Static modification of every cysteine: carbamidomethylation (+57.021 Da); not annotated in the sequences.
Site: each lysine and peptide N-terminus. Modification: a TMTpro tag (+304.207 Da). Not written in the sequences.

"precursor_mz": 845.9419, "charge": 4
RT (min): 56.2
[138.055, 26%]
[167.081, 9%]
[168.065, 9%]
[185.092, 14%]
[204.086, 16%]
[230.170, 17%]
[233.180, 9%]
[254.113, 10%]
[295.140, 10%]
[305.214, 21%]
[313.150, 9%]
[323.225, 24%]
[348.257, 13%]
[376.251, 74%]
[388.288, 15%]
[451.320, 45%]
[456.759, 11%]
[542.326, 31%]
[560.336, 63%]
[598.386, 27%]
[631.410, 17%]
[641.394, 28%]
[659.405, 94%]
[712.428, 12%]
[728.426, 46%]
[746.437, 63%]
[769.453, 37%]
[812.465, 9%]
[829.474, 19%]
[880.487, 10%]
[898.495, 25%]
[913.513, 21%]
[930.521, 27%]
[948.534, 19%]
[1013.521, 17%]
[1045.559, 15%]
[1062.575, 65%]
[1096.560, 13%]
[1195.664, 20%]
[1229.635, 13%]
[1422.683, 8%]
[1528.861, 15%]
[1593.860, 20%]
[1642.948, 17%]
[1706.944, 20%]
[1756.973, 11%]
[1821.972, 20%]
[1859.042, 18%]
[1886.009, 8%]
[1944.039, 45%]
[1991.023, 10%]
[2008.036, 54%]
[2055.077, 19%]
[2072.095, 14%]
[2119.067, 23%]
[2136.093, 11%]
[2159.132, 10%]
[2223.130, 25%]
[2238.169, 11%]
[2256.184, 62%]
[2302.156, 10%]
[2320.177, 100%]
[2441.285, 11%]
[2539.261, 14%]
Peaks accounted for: y1 = 451.320 | y2 = 598.386 | y3 = 712.428 | y4 = 769.453 | y5 = 898.495 | y6 = 1013.521 | b1 = 376.251 | b3 = 560.336 | b4 = 659.405 | b5 = 746.437 | b7 = 948.534 | b8 = 1062.575 | y5-18 = 880.487 | y7-64 = 1096.560 | y8-64 = 1528.861 | y10-64 = 1756.973 | y11-64 = 1886.009 | y15-17 = 2302.156 | b3-18 = 542.326 | b4-18 = 641.394 | b5-18 = 728.426 | b6-18 = 829.474 | b7-18 = 930.521 | b10-17 = 1229.635 | a1 = 348.257 | a4 = 631.410 | int PS-18 = 167.081 | int PS = 185.092 | int TNP-18 = 295.140 | int TNP = 313.150 | tag ion = 305.214
ID: APSVSTTNPSQGEDLKM(ox)DEGNFK
Assignment confidence: secure
Monoisotopic mass: 3379.7387 Da | Error: -0.1 ppm | Backbone bonds with an ion: 12 of 22 | Source protein: Neural cell adhesion molecule 1 (Ncam1, A0A8I6ACD2) | Location: 1011-1033 | Neutral mass: 3379.738 Da

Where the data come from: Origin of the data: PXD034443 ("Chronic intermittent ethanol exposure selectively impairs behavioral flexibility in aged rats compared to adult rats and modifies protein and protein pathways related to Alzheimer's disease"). Sample source (organism): Rattus norvegicus. Sample conditions: material: hippocampus; time: aged (70 weeks old at start); tmt mix: ethanol gavage and water gavage rats; fraction: 21. Protease used: trypsin. Instrument of acquisition: Q Exactive HF.